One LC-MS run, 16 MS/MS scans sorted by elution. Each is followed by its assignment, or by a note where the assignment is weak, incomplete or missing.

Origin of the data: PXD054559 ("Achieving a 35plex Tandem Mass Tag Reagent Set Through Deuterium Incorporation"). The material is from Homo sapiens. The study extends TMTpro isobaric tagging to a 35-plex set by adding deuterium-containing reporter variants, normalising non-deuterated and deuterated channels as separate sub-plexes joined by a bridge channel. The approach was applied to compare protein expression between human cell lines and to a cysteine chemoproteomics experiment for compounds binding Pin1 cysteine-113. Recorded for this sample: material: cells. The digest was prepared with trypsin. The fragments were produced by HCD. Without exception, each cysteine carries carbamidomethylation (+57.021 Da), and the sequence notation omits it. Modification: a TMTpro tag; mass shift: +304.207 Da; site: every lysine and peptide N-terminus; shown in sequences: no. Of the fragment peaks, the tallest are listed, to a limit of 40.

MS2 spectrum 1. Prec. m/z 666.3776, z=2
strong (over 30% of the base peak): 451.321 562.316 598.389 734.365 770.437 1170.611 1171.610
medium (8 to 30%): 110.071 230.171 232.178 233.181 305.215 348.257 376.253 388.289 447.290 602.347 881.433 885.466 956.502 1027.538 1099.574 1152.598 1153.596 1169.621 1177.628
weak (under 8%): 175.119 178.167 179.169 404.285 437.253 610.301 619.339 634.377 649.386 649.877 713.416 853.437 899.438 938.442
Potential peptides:
  AADGDFK, firm
Annotated peaks:
  305.215 tag ion
  348.257 a1
  376.253 b1
  447.290 b2
  451.321 y1
  562.316 b3
  598.389 y2
  619.339 b4
  713.416 y3
  734.365 b5
  770.437 y4
  853.437 a6
  881.433 b6
  885.466 y5
  956.502 y6

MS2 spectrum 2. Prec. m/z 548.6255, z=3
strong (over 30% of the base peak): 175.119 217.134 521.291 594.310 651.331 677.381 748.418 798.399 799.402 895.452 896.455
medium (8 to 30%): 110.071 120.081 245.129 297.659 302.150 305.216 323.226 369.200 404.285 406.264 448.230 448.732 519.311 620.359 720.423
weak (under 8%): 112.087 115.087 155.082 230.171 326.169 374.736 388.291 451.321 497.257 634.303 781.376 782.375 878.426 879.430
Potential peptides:
  TDVGAPFGPQGHR at M+1, firm
Annotated peaks:
  110.071 immonium H
  112.087 immonium R-NH3
  120.081 immonium F
  155.082 internal GP
  175.119 y1
  217.134 internal PF-CO
  245.129 internal PF
  297.659 y5^2+
  302.150 internal PFG
  305.216 tag ion
  326.169 y6^2+
  369.200 y3
  406.264 b1
  448.230 y8^2+
  448.732 y8^2+ isotope
  497.257 y4
  521.291 b2
  594.310 y5
  620.359 b3
  634.303 y6-NH3
  651.331 y6
  677.381 b4
  720.423 a5
  748.418 b5
  781.376 y7-NH3
  782.375 y7-NH3 isotope
  798.399 y7
  799.402 y7 isotope
  878.426 y8-NH3
  879.430 y8-NH3 isotope
  895.452 y8
  896.455 y8 isotope

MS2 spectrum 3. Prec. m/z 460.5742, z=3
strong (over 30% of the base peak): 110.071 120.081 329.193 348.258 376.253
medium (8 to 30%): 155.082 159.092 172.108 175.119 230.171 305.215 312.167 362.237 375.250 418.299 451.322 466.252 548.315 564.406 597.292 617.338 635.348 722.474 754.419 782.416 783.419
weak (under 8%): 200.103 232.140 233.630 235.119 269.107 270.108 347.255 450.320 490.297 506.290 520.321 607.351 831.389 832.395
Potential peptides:
  GWSFMHPGR at M+1, firm
Annotated peaks:
  110.071 immonium H
  120.081 immonium F
  155.082 internal PG
  159.092 immonium W
  175.119 y1
  232.140 y2
  233.630 y4^2+
  235.119 internal HP
  269.107 internal MH
  305.215 tag ion
  312.167 y3-NH3
  329.193 y3
  362.237 b1
  466.252 y4
  520.321 a2
  548.315 b2
  597.292 y5
  607.351 a3
  617.338 b3-H2O
  635.348 b3
  754.419 a4
  782.416 b4
  783.419 b4 isotope
  831.389 y7
  832.395 y7 isotope

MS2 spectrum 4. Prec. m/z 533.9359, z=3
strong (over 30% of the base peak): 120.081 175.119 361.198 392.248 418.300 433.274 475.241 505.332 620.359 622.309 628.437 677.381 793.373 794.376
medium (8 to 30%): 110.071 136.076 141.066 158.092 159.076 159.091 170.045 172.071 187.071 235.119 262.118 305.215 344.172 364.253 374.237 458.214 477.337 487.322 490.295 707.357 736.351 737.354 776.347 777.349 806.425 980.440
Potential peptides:
  SLDGEGNFNWR at M+1, firm
Annotated peaks:
  120.081 immonium F
  158.092 y1-NH3
  159.076 internal GE-CO
  159.091 immonium W
  172.071 internal GN
  175.119 y1
  187.071 internal GE
  262.118 internal NF
  305.215 tag ion
  344.172 y2-NH3
  361.198 y2
  364.253 a1
  392.248 b1
  458.214 y3-NH3
  475.241 y3
  477.337 a2
  487.322 b2-H2O
  505.332 b2
  620.359 b3
  622.309 y4
  677.381 b4
  736.351 y5
  737.354 y5 isotope
  776.347 y6-NH3
  777.349 y6-NH3 isotope
  793.373 y6
  794.376 y6 isotope
  806.425 b5

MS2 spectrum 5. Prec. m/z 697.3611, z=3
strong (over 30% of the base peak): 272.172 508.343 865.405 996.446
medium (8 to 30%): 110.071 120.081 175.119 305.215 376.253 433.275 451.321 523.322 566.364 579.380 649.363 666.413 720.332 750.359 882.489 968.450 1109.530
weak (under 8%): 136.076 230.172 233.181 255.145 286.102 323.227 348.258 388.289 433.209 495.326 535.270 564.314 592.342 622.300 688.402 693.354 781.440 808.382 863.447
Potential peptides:
  QMEN(deam)GMLVTDSAGK, firm
Annotated peaks:
  305.215 tag ion
  433.275 b1
  451.321 y1
  508.343 y2
  564.314 b2
  579.380 y3
  666.413 y4
  693.354 b3
  781.440 y5
  808.382 b4
  865.405 b5
  882.489 y6
  968.450 a6
  996.446 b6
  1109.530 b7

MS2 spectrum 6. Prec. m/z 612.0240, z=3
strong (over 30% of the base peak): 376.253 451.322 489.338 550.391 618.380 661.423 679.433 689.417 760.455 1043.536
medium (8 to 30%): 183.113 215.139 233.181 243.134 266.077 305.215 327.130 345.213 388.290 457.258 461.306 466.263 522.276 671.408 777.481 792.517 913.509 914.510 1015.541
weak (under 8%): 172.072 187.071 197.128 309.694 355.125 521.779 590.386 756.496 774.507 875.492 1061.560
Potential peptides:
  ALEAANGE(-h2o)LEVK, fair
Annotated peaks:
  172.072 internal NG
  215.139 internal LE-CO
  243.134 internal LE
  305.215 tag ion
  376.253 b1
  451.322 y1
  489.338 b2
  550.391 y2
  590.386 a3
  618.380 b3
  661.423 y3-H2O
  671.408 b4-H2O
  679.433 y3
  689.417 b4
  760.455 b5
  774.507 y4-H2O
  792.517 y4
  913.509 b7-H2O

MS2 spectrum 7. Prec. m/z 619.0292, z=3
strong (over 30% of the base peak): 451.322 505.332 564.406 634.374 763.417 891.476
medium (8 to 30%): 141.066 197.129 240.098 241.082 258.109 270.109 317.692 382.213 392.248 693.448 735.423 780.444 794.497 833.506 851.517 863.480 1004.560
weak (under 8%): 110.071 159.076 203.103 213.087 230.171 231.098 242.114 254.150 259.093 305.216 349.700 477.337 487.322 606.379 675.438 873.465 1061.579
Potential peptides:
  SIEEQLGTEIK, firm
Annotated peaks:
  141.066 internal GT-H2O
  159.076 internal GT
  203.103 internal TE-CO
  213.087 internal TE-H2O
  231.098 internal TE
  240.098 internal EQ-H2O
  241.082 internal EE-H2O
  258.109 internal EQ
  259.093 internal EE
  305.216 tag ion
  392.248 b1
  451.322 y1
  477.337 a2
  487.322 b2-H2O
  505.332 b2
  564.406 y2
  606.379 a3
  634.374 b3
  675.438 y3-H2O
  693.448 y3
  735.423 a4
  763.417 b4
  794.497 y4
  833.506 y5-H2O
  851.517 y5
  863.480 a5
  873.465 b5-H2O
  891.476 b5
  1004.560 b6
  1061.579 b7

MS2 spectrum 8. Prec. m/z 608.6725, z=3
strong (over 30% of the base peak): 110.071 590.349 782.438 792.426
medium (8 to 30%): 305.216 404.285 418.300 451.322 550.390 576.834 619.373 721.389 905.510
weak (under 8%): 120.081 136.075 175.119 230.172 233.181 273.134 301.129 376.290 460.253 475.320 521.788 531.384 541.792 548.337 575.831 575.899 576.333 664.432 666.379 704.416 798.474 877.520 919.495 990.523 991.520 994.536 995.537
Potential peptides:
  VADMALHYAN(-nh3)K, fair
Annotated peaks:
  110.071 immonium H
  136.075 immonium Y
  273.134 internal HY-CO
  301.129 internal HY
  305.216 tag ion
  376.290 a1
  404.285 b1
  451.322 y1
  460.253 y5^2+
  475.320 b2
  521.788 b7^2+
  548.337 y2
  590.349 b3
  619.373 y3
  721.389 b4
  782.438 y4
  792.426 b5
  877.520 a6
  905.510 b6
  919.495 y5

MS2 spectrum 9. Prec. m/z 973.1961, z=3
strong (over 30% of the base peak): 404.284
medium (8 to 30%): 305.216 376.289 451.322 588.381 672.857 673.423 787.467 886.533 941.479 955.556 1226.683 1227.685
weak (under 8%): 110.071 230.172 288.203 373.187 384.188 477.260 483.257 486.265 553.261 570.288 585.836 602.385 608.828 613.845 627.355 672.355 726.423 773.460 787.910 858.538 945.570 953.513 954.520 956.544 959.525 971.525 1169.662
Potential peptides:
  GQHVTGSPFQFTVGPLGEGGAHK at M+1, good
Annotated peaks:
  110.071 immonium H
  305.216 tag ion
  373.187 internal PFQ
  451.322 y1
  477.260 b7-H2O^2+
  486.265 b7^2+
  588.381 y2
  613.845 y10^2+
  627.355 b3
  672.355 b10^2+
  672.857 b10^2+ isotope
  726.423 b4
  773.460 y5
  953.513 b7-H2O
  954.520 b7-H2O isotope
  959.525 y7
  971.525 b7
  1169.662 y9
  1226.683 y10
  1227.685 y10 isotope

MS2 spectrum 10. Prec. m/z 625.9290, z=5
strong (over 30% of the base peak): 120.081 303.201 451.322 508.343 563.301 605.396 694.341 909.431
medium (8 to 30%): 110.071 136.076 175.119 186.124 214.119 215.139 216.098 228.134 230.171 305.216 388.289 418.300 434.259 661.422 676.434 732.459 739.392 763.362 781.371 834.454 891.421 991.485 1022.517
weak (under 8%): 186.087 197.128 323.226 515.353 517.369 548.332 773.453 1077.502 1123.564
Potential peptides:
  EEMSQLTGQNSGDVNVEINVAPGK at M+1, good
Annotated peaks:
  186.087 internal GQ
  186.124 internal VN-CO
  197.128 internal LT-H2O
  214.119 internal VN
  215.139 internal LT
  216.098 internal SQ
  228.134 internal IN
  303.201 y3^2+
  305.216 tag ion
  434.259 b1
  451.322 y1
  508.343 y2
  563.301 b2
  605.396 y3
  676.434 y4
  694.341 b3
  763.362 b4-H2O
  781.371 b4
  891.421 b5-H2O
  909.431 b5
  1022.517 b6
  1123.564 b7

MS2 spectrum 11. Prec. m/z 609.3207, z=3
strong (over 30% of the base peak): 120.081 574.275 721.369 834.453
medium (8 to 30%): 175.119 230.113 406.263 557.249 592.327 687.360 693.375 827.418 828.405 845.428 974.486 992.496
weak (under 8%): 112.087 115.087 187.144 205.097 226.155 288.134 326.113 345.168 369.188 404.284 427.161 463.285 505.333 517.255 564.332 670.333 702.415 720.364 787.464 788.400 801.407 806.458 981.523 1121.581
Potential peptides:
  TGEEIFGTIGMRPN, firm
Annotated peaks:
  112.087 immonium R-NH3
  120.081 immonium F
  205.097 internal FG
  230.113 y2
  345.168 internal GMR
  369.188 y3-NH3
  406.263 b1
  463.285 b2
  517.255 y4
  557.249 y5-NH3
  564.332 a3
  574.275 y5
  592.327 b3
  670.333 y6-NH3
  687.360 y6
  693.375 a4
  721.369 b4
  788.400 y7
  806.458 a5
  827.418 y8-H2O
  828.405 y8-NH3
  834.453 b5
  845.428 y8
  974.486 y9-H2O
  981.523 b6
  992.496 y9
  1121.581 b8-H2O

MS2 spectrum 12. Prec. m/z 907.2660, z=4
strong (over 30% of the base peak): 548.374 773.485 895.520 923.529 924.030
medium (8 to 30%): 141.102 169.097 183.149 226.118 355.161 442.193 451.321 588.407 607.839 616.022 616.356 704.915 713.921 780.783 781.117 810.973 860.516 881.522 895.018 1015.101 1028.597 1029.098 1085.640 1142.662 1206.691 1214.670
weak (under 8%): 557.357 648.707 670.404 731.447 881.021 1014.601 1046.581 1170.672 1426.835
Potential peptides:
  GLLAQGLRPESPPPAGPLLNGAPAGESPQPK at M+1, fair
  GLLAQGLRPESPPPAGPLLN(deam)GAPAGESPQPK, speculative
The 1 Da shift has two readings: isotope or deamidation.
Annotated peaks (best match):
  141.102 internal PA-CO
  169.097 internal PA
  226.118 internal PQ
  355.161 internal PAGE
  442.193 internal ESPQ
  451.321 y1
  548.374 y2
  557.357 b8^2+
  588.407 b3
  607.839 y9^2+
  670.404 b10^2+
  704.915 b11-H2O^2+
  713.921 b11^2+
  773.485 y4
  810.973 b13^2+
  860.516 y5
  895.018 b15^2+
  895.520 b15^2+ isotope
  923.529 b16^2+
  924.030 b16^2+ isotope
  1028.597 b18^2+
  1029.098 b18^2+ isotope
  1046.581 y7
  1170.672 b21^2+
  1214.670 y9
  1426.835 b11

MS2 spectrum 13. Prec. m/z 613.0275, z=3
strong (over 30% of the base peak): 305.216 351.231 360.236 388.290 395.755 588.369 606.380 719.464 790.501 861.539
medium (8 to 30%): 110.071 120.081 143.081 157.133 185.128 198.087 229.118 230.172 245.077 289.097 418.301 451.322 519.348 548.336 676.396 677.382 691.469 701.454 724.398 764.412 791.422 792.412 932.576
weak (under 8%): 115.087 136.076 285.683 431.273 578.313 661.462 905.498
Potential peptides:
  LTSLAAALDEN(-nh3)K, fair
Annotated peaks:
  115.087 internal AA-CO
  143.081 internal AA
  157.133 internal LA-CO
  185.128 internal LA
  229.118 internal LD
  245.077 internal DE
  305.216 tag ion
  418.301 b1
  451.322 y1
  519.348 b2
  548.336 y2
  588.369 b3-H2O
  606.380 b3
  677.382 y3
  691.469 a4
  701.454 b4-H2O
  719.464 b4
  790.501 b5
  792.412 y4
  861.539 b6
  905.498 y5
  932.576 b7

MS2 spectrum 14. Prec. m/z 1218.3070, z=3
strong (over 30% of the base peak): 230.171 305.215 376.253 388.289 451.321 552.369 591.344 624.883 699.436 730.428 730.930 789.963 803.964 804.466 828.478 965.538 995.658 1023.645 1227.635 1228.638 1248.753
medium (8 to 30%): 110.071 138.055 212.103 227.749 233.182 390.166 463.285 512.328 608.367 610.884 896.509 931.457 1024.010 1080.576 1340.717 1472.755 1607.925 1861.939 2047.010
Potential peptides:
  ASQKPQPN(deam)FPSPEYMIFDHEFTK at M+1, fair
  ASQKPQPNFPSPEYMIFDHEFTK at M+2, speculative
The 1 Da shift has two readings: isotope or deamidation.
Annotated peaks (best match):
  110.071 immonium H
  305.215 tag ion
  376.253 b1
  390.166 internal PEY
  451.321 y1
  463.285 b2
  512.328 b4^2+
  552.369 y2
  591.344 b3
  624.883 b6^2+
  699.436 y3
  730.930 b8^2+
  804.466 b9^2+
  828.478 y4
  896.509 b11^2+
  965.538 y5
  995.658 a4
  1023.645 b4
  1080.576 y6
  1227.635 y7
  1228.638 y7 isotope
  1248.753 b6
  1340.717 y8
  1607.925 b9

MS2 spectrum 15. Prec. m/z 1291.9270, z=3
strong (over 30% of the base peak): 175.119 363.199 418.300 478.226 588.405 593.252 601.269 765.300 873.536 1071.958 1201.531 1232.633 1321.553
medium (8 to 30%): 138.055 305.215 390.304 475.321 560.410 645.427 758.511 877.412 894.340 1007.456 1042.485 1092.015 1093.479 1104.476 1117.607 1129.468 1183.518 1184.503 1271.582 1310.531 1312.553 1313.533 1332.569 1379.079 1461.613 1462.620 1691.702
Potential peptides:
  LGLGIDEDDPTADDTSAAVTEEMPPLEGDDDTSR with a sodium ion in place of a proton (+21.982 Da) (unlocalised), good
Annotated peaks:
  175.119 y1
  305.215 tag ion
  363.199 y3
  390.304 a1
  418.300 b1
  475.321 b2
  478.226 y4
  560.410 a3
  588.405 b3
  593.252 y5
  601.269 y11^2+
  645.427 b4
  758.511 b5
  765.300 y7
  873.536 b6
  894.340 y8
  1104.476 y10
  1117.607 b8
  1129.468 y21^2+
  1183.518 y11-H2O
  1184.503 y11-NH3
  1201.531 y11
  1232.633 b9
  1312.553 y25-H2O^2+
  1321.553 y25^2+
  1332.569 y12
  1379.079 y26^2+
  1461.613 y13
  1462.620 y13 isotope
  1691.702 y15

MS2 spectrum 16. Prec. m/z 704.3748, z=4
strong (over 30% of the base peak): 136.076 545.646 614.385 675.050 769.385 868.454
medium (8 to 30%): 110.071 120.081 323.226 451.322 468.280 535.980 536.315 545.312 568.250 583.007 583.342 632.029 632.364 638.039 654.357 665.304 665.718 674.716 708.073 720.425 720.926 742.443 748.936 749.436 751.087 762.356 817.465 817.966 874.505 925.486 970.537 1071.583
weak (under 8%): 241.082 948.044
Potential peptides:
  YWDVPPPGFEHITPMQYK at M+1, firm
Annotated peaks:
  110.071 immonium H
  120.081 immonium F
  136.076 immonium Y
  451.322 y1
  468.280 b1
  568.250 internal PGFEH
  614.385 y2
  654.357 b2
  665.304 internal PPGFEH
  742.443 y3
  769.385 b3
  868.454 b4
  970.537 y5
  1071.583 y6